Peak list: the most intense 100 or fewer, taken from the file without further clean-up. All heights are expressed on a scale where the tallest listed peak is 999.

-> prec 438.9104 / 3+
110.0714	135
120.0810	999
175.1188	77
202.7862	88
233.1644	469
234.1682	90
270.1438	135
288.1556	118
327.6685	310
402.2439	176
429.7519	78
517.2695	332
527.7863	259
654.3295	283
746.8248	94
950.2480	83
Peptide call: FLTSVLHN[+0.9840]GLGR
How sure: 0.90
Modifications: deamidation on N8; Theoretical neutral mass: 1313.7092 Da; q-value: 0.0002; From protein: Large ribosomal subunit protein mL43 (MRPL43, Q95KE5); Protein positions: 10-21; Measured neutral mass: 1313.709 Da
Explained peaks: 110.0714 [imm(H)], 120.0810 [imm(F)], 175.1188 [y1], 233.1644 [a2], 234.1682 [a2 M+1], 270.1438 [int TSV-H2O], 288.1556 [int TSV], 327.6685 [y6 2+], 402.2439 [y4], 517.2695 [y5], 527.7863 [y10 2+], 654.3295 [y6]

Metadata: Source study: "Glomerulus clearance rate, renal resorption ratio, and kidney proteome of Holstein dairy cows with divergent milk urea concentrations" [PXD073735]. Source organism: Bos taurus. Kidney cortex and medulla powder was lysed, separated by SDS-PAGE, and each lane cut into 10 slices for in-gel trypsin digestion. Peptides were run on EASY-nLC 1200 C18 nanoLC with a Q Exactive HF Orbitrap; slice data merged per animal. Recorded for this sample: strain: German Holstein; material: kidney cortex and medulla; medium: total mixed ration, 15% crude protein. Proteins were subjected to digestion with trypsin. Analysis was carried out on Q Exactive HF.